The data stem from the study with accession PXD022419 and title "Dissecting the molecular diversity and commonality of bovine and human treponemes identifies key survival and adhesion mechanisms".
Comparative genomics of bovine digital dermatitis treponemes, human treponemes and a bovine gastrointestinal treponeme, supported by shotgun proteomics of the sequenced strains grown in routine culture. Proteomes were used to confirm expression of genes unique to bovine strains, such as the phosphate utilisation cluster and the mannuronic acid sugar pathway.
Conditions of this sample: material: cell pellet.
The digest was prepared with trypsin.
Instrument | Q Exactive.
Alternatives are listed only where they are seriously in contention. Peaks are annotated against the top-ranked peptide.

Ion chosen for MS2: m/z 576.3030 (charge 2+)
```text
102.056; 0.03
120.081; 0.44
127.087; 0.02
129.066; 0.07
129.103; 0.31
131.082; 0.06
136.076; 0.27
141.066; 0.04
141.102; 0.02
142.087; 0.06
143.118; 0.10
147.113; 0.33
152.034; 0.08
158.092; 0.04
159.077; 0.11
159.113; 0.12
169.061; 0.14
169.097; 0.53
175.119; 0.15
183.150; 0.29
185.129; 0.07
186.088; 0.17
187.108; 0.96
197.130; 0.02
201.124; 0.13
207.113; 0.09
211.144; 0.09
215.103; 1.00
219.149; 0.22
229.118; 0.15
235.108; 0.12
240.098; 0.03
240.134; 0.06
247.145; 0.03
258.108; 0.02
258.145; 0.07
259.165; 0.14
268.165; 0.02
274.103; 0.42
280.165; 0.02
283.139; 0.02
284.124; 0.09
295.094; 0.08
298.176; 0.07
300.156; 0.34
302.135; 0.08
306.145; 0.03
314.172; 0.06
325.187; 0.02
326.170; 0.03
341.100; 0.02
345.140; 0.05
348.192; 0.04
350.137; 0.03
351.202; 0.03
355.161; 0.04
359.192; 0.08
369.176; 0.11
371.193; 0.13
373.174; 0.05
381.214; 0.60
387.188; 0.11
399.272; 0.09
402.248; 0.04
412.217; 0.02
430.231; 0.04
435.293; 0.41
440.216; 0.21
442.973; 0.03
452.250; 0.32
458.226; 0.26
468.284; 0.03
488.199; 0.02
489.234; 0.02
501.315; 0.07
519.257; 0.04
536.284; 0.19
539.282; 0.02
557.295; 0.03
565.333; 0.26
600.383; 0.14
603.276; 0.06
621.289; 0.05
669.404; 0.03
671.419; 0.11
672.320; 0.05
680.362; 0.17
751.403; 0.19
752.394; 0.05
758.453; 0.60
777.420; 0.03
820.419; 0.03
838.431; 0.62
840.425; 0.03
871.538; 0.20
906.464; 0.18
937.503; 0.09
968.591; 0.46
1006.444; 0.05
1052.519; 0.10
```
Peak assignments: y1 +K = 147.11, y3 +YA = 381.21, y4 +A = 452.25, y5 +L = 565.33, y6 +D = 680.36, y7 +A = 751.40, y8 +S = 838.43, y9 +V = 937.50, y10 +D = 1052.52, b2 +VD = 215.10, b3 +V = 314.17, y1-H2O = 129.10, y2-NH3 = 201.12, y8-H2O = 820.42, a2 = 187.11, internal VSA-H2O = 240.13, internal VSA = 258.15, internal SAD = 274.10, internal DVS-H2O = 284.12, internal ADL = 300.16, internal DVS = 302.14, internal AYA = 306.15, internal LAY = 348.19, internal ADLA = 371.19, internal DVSA = 373.17, internal SADL = 387.19, imm Y = 136.08
What it could be:
1. VDVSADLAYAK [99%]
Mods: none
Chemical formula: C51H82N12O18
Calculated monoisotopic mass: 1150.5870 Da
Mass error: +3.9 ppm
Explained intensity: 47%
Bonds covered: 9 of 10
Protein: Ribosome-binding factor A (rbfA, A0A0B7H1K7)
Observed mass: 1150.591 Da